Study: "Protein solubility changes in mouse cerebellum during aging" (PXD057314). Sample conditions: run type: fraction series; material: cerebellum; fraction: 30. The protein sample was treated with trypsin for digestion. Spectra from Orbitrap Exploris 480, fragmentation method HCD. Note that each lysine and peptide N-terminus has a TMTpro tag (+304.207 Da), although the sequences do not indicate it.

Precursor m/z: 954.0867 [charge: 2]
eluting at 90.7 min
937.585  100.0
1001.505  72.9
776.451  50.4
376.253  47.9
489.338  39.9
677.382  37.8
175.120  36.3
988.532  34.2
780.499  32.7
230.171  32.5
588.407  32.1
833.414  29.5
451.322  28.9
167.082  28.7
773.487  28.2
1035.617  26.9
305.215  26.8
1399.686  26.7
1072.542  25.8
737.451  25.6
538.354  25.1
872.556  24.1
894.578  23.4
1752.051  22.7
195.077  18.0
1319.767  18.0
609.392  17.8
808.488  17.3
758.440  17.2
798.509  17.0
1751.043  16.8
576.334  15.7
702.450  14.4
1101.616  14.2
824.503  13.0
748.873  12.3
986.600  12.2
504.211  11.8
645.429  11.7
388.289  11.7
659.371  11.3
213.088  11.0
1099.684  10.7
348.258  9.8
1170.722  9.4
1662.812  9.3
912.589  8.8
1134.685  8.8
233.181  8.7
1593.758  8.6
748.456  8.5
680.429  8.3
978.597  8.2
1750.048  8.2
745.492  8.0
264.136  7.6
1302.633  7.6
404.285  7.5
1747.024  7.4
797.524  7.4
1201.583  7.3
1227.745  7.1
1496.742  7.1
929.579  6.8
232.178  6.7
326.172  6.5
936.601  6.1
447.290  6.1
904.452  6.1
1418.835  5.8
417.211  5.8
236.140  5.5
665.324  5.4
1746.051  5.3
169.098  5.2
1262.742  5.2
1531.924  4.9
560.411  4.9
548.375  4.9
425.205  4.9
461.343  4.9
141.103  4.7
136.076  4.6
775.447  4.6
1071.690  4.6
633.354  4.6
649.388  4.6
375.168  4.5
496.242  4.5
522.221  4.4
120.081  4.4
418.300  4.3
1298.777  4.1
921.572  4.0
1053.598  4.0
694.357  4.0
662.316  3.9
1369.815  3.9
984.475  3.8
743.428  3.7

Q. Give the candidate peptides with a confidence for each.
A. ALVGGAVGGLAGAASK
Probability: 0.99

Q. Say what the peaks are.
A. 305.215 intact tag, 348.258 a1, 376.253 b1, 451.322 y1, 461.343 a2, 489.338 b2, 538.354 y2, 560.411 a3, 588.407 b3, 609.392 y3, 645.429 b4, 680.429 y4, 702.450 b5, 737.451 y5, 745.492 a6, 773.487 b6, 808.488 y6, 872.556 b7, 921.572 y7, 929.579 b8, 978.597 y8, 986.600 b9, 1035.617 y9, 1071.690 a10, 1099.684 b10, 1134.685 y10, 1170.722 b11, 1227.745 b12, 1262.742 y12, 1298.777 b13, 1319.767 y13, 1369.815 b14, 1418.835 y14, 1531.924 y15

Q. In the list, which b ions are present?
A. b1, b2, b3, b4, b5, b6, b7, b8, b9, b10, b11, b12, b13 and b14.